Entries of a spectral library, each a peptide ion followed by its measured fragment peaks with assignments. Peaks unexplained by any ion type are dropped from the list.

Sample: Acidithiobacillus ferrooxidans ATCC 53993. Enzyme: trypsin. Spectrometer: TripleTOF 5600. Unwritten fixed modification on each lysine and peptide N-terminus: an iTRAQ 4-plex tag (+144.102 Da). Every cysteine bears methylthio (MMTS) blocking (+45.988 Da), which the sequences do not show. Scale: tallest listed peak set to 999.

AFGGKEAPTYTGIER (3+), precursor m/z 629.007
112.086   39 imm. R-NH3; 136.073   76 imm. Y; 145.110   208 tag ion;
175.118   197 y1; 375.234   51 b5^2; 459.272   71 GKE internal;
474.260   164 y4; 477.261   88 b4; 515.280   97 b8-NH3^2;
574.318   58 b9^2; 575.313   217 y5; 633.324   56 PTYTGI internal;
706.388   214 b11^2; 738.381   213 y6; 749.456   81 b5;
821.411   66 y7-H2O; 839.429   183 y7; 878.491   257 b6;
918.480   77 y8-H2O; 921.547   39 a7; 936.485   999 y8;
949.540   279 b7; 989.519   39 y9-H2O; 1007.526   424 y9;
1118.558   97 y10-H2O; 1136.580   238 y10; 1522.797   153 y13;
1669.862   224 y14
Confidence: 0.99

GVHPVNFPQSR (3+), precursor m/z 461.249
110.072   307 imm. H; 120.082   135 imm. F; 158.093   48 y1-NH3;
174.139   102 a1; 175.121   114 y1; 202.131   368 b1;
219.634   40 b3^2; 245.127   51 y2-NH3; 262.152   111 y2;
273.205   499 a2; 295.141   35 PQS-H2O internal; 301.201   801 b2;
311.171   88 PVN internal; 313.152   105 PQS internal; 373.183   104 y3-NH3;
390.212   113 y3; 410.262   827 a3; 438.256   999 b3;
469.253   44 y4-H2O; 470.235   270 y4-NH3; 487.259   783 y4;
535.301   27 b4; 606.379   275 a5; 617.303   64 y5-NH3;
634.327   237 y5; 634.378   45 b5; 730.368   35 y6-H2O;
731.342   153 y6-NH3; 748.371   799 y6; 748.420   62 b6;
847.444   197 y7; 944.493   85 y8
Confidence: 0.99

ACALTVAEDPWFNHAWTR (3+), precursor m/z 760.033
110.070   385 imm. H; 120.080   193 imm. F; 145.109   178 tag ion;
159.089   233 imm. W; 175.115   233 y1; 408.186   355 a3;
436.181   840 b3; 533.278   533 y4; 549.259   644 b4;
632.300   999 b5-H2O; 650.305   381 b5; 670.339   364 y5;
731.384   355 b6-H2O; 749.368   212 b6; 784.381   540 y6;
913.450   265 y7-H2O; 931.441   772 y7; 1064.475   211 b9;
1117.537   377 y8; 1214.598   856 y9; 1529.658   155 y12
Confidence: 0.90

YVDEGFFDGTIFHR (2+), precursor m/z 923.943
175.117   287 y1; 308.177   553 b1; 407.247   117 b2;
442.222   229 y3-NH3; 459.241   200 y3; 522.266   999 b3;
590.290   184 y10-NH3^2; 651.321   558 b4; 708.324   251 b5;
713.372   274 y6-NH3; 730.404   671 y6; 827.421   320 y7-H2O;
845.428   178 y7; 855.397   334 b6; 915.429   111 parent-NH3^2;
974.495   146 y8-H2O; 1196.589   922 y10; 1325.625   706 y11;
1440.682   245 y12; 1535.728   135 b12; 1539.723   140 y13
Confidence: 0.99

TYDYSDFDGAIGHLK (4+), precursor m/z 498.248
110.072   148 imm. H; 120.081   478 imm. F; 136.075   329 imm. Y;
145.110   97 tag ion; 167.093   55 GH-CO internal; 173.054   79 DG internal;
195.087   97 GH internal; 218.161   178 a1; 235.108   161 DF-CO internal;
244.094   96 DGA internal; 246.157   187 b1; 251.152   24 HL internal;
263.102   107 DF internal; 291.214   547 y1; 308.171   100 IGH internal;
320.122   104 FDG internal; 378.128   22 DFD internal; 381.226   39 a2;
404.298   700 y2; 409.218   111 b2; 420.264   59 y7^2;
435.153   15 DFDG internal; 506.236   42 b3-H2O; 524.246   999 b3;
529.192   16 YDYS internal; 541.356   150 y3; 598.376   68 y4;
659.315   71 a4; 687.306   115 b4; 711.458   97 y5;
746.341   15 a5; 756.323   66 b5-H2O; 774.341   29 b5;
782.493   20 y6; 839.513   41 y7; 871.350   41 b6-H2O;
889.369   139 b6; 954.550   34 y8
Confidence: 0.99